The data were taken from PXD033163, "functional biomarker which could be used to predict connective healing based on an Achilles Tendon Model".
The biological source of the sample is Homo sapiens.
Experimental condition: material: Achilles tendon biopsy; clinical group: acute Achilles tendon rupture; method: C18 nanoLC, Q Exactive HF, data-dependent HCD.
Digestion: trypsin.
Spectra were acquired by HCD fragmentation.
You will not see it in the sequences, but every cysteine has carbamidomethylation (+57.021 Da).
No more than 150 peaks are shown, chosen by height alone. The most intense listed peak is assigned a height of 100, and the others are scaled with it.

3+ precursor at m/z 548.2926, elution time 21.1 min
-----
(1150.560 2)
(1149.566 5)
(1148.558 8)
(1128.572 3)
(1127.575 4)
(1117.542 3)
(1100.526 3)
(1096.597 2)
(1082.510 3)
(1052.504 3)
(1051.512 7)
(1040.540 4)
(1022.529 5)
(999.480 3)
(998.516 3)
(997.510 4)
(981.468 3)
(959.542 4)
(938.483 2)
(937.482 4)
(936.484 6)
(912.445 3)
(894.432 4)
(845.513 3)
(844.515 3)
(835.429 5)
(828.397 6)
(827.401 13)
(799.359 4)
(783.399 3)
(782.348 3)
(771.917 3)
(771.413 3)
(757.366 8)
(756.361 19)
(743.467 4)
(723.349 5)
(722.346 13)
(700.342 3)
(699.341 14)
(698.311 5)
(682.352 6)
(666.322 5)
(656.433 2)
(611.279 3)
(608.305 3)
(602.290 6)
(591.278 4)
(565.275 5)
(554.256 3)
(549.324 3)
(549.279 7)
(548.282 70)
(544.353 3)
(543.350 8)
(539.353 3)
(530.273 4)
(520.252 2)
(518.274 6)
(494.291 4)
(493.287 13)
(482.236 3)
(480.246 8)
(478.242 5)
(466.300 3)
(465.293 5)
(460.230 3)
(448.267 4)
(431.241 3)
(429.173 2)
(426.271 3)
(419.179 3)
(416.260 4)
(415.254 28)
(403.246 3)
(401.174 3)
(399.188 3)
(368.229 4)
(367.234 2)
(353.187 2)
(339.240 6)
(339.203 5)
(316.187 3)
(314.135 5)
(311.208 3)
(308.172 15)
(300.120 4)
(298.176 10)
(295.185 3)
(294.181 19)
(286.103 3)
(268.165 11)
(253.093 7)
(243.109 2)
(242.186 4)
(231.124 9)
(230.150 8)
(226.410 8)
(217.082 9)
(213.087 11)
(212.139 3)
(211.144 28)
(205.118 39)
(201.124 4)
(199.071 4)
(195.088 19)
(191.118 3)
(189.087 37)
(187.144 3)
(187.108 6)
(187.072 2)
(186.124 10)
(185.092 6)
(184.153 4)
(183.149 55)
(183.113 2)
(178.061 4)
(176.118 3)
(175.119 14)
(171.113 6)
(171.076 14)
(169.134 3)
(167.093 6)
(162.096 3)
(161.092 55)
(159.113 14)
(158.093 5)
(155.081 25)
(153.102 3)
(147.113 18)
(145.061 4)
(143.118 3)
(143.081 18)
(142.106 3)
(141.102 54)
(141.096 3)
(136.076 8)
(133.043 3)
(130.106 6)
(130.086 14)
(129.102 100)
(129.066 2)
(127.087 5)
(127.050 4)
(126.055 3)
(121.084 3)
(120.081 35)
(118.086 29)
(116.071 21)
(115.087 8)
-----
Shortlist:
1. TSETKHDTSLKPISV (99%)
Formula: C70H119N19O26
Mass error: -0.8 ppm
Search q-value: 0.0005
Residues the ladder does not order: E3-T4, P12-I13
Ions assigned: y1 (118.086) | a2 (161.092) | a2 isotope (162.096) | b2-H2O (171.076) | y2-H2O (187.108) | b2 (189.087) | y2 (205.118) | internal PIS (298.176) | b3-H2O (300.120) | internal LKP (339.240) | y4 (415.254) | y4 isotope (416.260) | b4 (419.179) | internal SLKP (426.271) | internal TKHD (482.236) | y5 (543.350) | y5 isotope (544.353) | y6 (656.433) | b6-H2O (666.322) | y7 (743.467) | y14^2 (771.413) | y14^2 isotope (771.917) | b7 (799.359) | y8 (844.515) | y8 isotope (845.513) | y9 (959.542) | b10-H2O (1082.510) | y10 (1096.597) | b10 (1100.526)